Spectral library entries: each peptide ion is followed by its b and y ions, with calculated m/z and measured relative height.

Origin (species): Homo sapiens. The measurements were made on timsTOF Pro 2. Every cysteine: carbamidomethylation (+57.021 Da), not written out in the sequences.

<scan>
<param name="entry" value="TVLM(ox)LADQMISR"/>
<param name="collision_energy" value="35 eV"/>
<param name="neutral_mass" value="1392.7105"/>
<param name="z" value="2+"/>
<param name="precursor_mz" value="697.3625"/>
<mz>314.207 461.243 574.327 634.334 645.364 749.361 820.398 933.482 1019.490 1080.518</mz>
<intensity>56 88 100 57 53 59 27 35 60 12</intensity>
<annotation>"b3" "b4" "b5" "y5" "b6" "y6" "y7" "y8" "b9" "y9"</annotation>
</scan>

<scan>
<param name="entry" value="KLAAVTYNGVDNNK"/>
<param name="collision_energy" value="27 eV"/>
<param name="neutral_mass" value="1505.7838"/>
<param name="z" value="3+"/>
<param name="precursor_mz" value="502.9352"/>
<mz>261.156 375.199 384.261 459.756 483.329 490.226 584.377 589.294 633.310 646.315 747.440 760.358 918.504 923.422</mz>
<intensity>29 19 14 21 36 68 53 9 44 100 23 18 14 15</intensity>
<annotation>"y2" "y3" "b4" "b9^2+" "b5" "y4" "b6" "y5" "y12^2+" "y6" "b7" "y7" "b9" "y8"</annotation>
</scan>

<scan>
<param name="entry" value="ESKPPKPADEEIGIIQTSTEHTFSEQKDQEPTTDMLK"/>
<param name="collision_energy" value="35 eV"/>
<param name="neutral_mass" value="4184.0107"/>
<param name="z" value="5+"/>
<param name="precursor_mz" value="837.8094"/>
<mz>260.197 391.237 604.793 653.321 661.335 667.377 689.846 708.360 746.388 802.930 805.412 835.467 866.959 898.922 934.455 949.446 1017.975 1082.497 1176.537 1177.541 1378.685</mz>
<intensity>47 63 44 25 48 24 50 55 68 100 34 56 45 37 26 72 49 40 41 9 25</intensity>
<annotation>"y2" "y3" "b11^2+" "y11^2+" "b12^2+" "b6" "b13^2+" "y6" "b14^2+" "b15^2+" "y7" "b8" "b16^2+" "y15^2+" "y8" "y16^2+" "y17^2+" "y18^2+" "y20^2+" "y10" "b13"</annotation>
</scan>

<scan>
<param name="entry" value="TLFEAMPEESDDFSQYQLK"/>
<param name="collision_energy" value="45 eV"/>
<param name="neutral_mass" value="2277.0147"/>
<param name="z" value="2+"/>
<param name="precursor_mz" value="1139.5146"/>
<mz>551.319 562.287 679.377 693.328 766.409 790.380 913.478</mz>
<intensity>43 86 93 88 100 88 75</intensity>
<annotation>"y4" "b5" "y5" "b6" "y6" "b7" "y7"</annotation>
</scan>

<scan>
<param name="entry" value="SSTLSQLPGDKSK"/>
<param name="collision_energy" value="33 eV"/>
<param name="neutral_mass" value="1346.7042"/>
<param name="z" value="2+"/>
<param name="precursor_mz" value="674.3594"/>
<mz>276.119 362.240 389.203 604.294 631.341 717.378 744.425 872.484 959.516 986.479 1072.600 1201.606</mz>
<intensity>80 55 39 63 83 100 52 38 78 92 25 46</intensity>
<annotation>"b3" "y3" "b4" "b6" "y6" "b7" "y7" "y8" "y9" "b10" "y10" "b12"</annotation>
</scan>

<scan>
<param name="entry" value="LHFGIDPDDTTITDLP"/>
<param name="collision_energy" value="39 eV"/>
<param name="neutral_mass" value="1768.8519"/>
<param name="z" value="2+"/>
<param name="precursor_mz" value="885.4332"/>
<mz>229.155 344.182 445.229 455.240 558.313 568.324 659.361 683.351 895.431 990.463 1010.458 1087.515 1111.505 1212.553 1325.637 1426.685 1541.712 1654.796 1656.775</mz>
<intensity>58 63 16 65 24 50 10 100 19 21 77 23 21 43 35 27 19 39 69</intensity>
<annotation>"y2" "y3" "y4" "b4" "y5" "b5" "y6" "b6" "b8" "y9" "b9" "y10" "b10" "b11" "b12" "b13" "b14" "b15" "y15"</annotation>
</scan>

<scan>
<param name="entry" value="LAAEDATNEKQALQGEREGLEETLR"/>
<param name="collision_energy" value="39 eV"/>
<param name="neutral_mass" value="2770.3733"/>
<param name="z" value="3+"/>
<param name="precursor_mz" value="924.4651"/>
<mz>385.208 500.235 644.828 672.320 800.918 817.441 864.947 993.516 1043.500 1101.062 1127.551 1136.580 1194.094 1258.615</mz>
<intensity>67 40 100 32 43 44 65 72 26 45 24 35 75 23</intensity>
<annotation>"b4" "b5" "y11^2+" "b7" "y14^2+" "y7" "y15^2+" "y17^2+" "b10" "y19^2+" "b21^2+" "y20^2+" "y21^2+" "y22^2+"</annotation>
</scan>

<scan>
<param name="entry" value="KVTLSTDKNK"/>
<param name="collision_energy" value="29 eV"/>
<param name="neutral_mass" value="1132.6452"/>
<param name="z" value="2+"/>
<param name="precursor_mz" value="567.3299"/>
<mz>228.171 389.251 442.302 504.278 529.334 630.382 692.357 745.409 805.441 873.504 906.489 987.547 1005.557</mz>
<intensity>46 90 34 70 48 17 39 19 54 15 100 38 32</intensity>
<annotation>"b2" "y3" "b4" "y4" "b5" "b6" "y6" "b7" "y7" "b8" "y8" "b9" "y9"</annotation>
</scan>

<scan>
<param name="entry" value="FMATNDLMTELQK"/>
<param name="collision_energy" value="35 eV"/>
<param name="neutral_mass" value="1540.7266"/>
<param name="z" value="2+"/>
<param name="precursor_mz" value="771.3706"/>
<mz>275.171 279.116 350.153 388.255 451.201 517.298 565.244 618.346 680.271 749.386 793.355 862.470 924.395 977.497 1025.443 1091.540 1154.486 1192.588 1263.625 1267.570 1394.665 1395.628</mz>
<intensity>16 83 48 32 33 49 18 100 35 56 15 60 9 50 14 64 17 72 73 9 10 5</intensity>
<annotation>"y2" "b2" "b3" "y3" "b4" "y4" "b5" "y5" "b6" "y6" "b7" "y7" "b8" "y8" "b9" "y9" "b10" "y10" "y11" "b11" "y12" "b12"</annotation>
</scan>

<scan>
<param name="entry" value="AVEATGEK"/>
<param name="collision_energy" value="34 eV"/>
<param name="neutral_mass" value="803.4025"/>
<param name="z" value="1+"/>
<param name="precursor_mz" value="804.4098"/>
<mz>300.155 333.177 371.193 434.225 472.240 505.262 529.262 658.304 733.373</mz>
<intensity>73 86 95 85 49 75 100 91 73</intensity>
<annotation>"b3" "y3" "b4" "y4" "b5" "y5" "b6" "b7" "y7"</annotation>
</scan>

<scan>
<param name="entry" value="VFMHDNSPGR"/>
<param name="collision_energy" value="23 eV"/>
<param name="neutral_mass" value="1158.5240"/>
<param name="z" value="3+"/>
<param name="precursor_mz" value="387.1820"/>
<mz>232.140 329.193 378.185 391.681 416.176 416.225 457.201 530.268 530.735 630.270 645.295 744.313 782.354 913.394</mz>
<intensity>55 58 34 65 35 43 77 20 56 40 84 15 100 25</intensity>
<annotation>"y2" "y3" "b3" "y7^2+" "b7^2+" "y4" "y8^2+" "y5" "y9^2+" "b5" "y6" "b6" "y7" "y8"</annotation>
</scan>